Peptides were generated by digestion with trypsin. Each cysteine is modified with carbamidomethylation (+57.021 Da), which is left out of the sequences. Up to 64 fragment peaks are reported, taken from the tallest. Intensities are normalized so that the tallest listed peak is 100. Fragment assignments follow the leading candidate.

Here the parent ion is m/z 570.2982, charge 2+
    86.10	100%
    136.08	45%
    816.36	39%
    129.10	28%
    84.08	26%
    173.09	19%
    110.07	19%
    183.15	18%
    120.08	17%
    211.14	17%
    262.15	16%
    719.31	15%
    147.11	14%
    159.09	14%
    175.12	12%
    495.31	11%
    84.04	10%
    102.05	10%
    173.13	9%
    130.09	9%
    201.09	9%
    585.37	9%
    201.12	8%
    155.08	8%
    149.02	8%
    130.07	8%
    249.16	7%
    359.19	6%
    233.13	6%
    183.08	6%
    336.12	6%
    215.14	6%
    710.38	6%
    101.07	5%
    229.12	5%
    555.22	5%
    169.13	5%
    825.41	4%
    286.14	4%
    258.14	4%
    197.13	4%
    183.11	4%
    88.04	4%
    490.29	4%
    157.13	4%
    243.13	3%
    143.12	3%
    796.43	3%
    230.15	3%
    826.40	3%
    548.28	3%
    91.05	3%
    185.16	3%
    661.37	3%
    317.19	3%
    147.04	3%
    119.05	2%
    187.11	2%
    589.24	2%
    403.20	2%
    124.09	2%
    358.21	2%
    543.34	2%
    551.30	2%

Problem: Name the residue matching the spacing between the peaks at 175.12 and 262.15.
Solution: The distance between the peaks is 87.03, which fits the residue mass of serine (S), 87.03.

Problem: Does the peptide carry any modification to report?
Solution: None.

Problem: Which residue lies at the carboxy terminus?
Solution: Arginine, R.

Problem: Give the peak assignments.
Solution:
175.12: y1 +R
262.15: y2 +S
719.31: y6
816.36: y7 +P
211.14: b2 +LP
183.15: a2
555.22: int(PPNMD)
86.10: L/I immonium
88.04: D immonium

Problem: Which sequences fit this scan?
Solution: LPIPPNMDSR 0.99

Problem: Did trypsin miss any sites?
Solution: No missed sites.

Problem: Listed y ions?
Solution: y1, y2, y6 and y7.